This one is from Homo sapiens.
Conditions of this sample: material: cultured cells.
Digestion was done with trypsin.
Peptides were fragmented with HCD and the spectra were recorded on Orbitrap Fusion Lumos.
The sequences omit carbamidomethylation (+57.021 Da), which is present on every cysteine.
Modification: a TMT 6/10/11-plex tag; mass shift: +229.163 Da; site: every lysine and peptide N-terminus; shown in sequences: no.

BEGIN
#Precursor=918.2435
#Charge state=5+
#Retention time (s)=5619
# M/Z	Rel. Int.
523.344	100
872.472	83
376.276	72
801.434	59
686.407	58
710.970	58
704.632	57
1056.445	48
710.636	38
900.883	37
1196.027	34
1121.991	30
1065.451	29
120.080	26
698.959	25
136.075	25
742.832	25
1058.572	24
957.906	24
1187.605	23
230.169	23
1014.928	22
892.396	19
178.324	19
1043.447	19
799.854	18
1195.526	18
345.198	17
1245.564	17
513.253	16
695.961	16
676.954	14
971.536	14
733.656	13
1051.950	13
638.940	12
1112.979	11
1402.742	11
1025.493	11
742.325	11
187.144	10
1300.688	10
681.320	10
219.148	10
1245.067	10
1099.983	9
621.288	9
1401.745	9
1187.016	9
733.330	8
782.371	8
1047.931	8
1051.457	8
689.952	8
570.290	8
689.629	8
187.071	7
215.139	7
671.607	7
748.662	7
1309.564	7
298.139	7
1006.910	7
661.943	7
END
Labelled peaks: 376.28 (y1 +K) | 523.34 (y2 +F) | 686.41 (y3 +Y) | 801.43 (y4 +D) | 872.47 (y5 +A) | 971.54 (y6 +V) | 1058.57 (y7 +S) | 1187.61 (y8 +E) | 1300.69 (y9 +I) | 1401.75 (y10 +T) | 345.20 (b1 +D) | 1025.49 (b7) | 513.25 (b7++) | 621.29 (b9++ +SE) | 742.83 (b11++ +QD) | 799.85 (b12++ +N) | 900.88 (b14++ +SD) | 957.91 (b15++ +N) | 638.94 (b15+++) | 1014.93 (b16++ +N) | 676.95 (b16+++) | 1065.45 (b17++ +T) | 710.64 (b17+++) | 1121.99 (b18++ +I) | 1195.53 (b19++ +F) | 1245.07 (b20++ +V) | 1056.45 (b17-H2O++) | 1112.98 (b18-H2O++) | 1187.02 (b19-NH3++) | 187.07 (int GE) | 187.14 (int TI-CO) | 215.14 (int TI) | 120.08 (imm. F) | 136.08 (imm. Y) | 230.17 (intact tag) | 710.97 (b17+++ iso1) | 1196.03 (b19++ iso1) | 1245.56 (b20++ iso1) | 1402.74 (y10 iso1)
Peptide matches:
#1 DQGSRHDSEQDNSDNNTIFVQGLGENVTIESVADYFK (99%)
Chemical formula: C189[13C]8H302N52[15N]2O72
Calculated monoisotopic mass: 4586.1839 Da
Error: -0.6 ppm
Matched intensity: 77%
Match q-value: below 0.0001
Observed mass: 4586.181 Da